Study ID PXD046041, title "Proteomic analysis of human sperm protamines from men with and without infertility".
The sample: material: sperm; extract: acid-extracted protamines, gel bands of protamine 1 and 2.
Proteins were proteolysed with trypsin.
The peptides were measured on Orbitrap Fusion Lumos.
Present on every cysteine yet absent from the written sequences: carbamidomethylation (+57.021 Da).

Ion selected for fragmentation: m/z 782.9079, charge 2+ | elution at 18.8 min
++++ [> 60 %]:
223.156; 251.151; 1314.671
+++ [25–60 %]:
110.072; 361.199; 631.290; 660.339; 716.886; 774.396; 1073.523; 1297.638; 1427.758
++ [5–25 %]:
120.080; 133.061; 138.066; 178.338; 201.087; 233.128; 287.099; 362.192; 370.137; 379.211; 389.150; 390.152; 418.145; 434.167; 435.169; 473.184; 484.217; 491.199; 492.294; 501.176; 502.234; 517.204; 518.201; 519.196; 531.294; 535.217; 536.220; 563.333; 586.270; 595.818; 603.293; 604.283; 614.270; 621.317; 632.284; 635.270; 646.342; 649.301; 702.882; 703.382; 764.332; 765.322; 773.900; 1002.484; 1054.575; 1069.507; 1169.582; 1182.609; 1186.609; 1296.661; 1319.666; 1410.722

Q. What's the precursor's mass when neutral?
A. 1563.801 Da, obtained as 2 × (m/z − 1.00728).

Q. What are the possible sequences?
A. HLQLAIRNDEELN
ID confidence: 99%

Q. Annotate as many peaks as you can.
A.
m/z 110.07: Imm-H
m/z 133.06: y1
m/z 223.16: a2
m/z 251.15: b2
m/z 361.20: b3-18
m/z 379.21: b3
m/z 492.29: b4
m/z 531.29: b9^2
m/z 563.33: b5
m/z 595.82: b10^2
m/z 660.34: b11^2
m/z 716.89: b12^2
m/z 773.90: parent-18^2
m/z 774.40: parent-17^2
m/z 1002.48: y8
m/z 1073.52: y9
m/z 1169.58: y10-17
m/z 1186.61: y10
m/z 1296.66: y11-18
m/z 1297.64: y11-17
m/z 1314.67: y11
m/z 1319.67: b11
m/z 1410.72: y12-17
m/z 1427.76: y12

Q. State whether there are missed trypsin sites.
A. 1 (after R7).

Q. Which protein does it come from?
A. Histone H2A type 1-A (H2AC1, Q96QV6), residues 83 to 95; number of other genes with the same peptide: 11.

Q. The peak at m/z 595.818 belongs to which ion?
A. It is b10^2 at m/z 595.818: the first 10 residues (HLQLAIRNDE), charge 2+.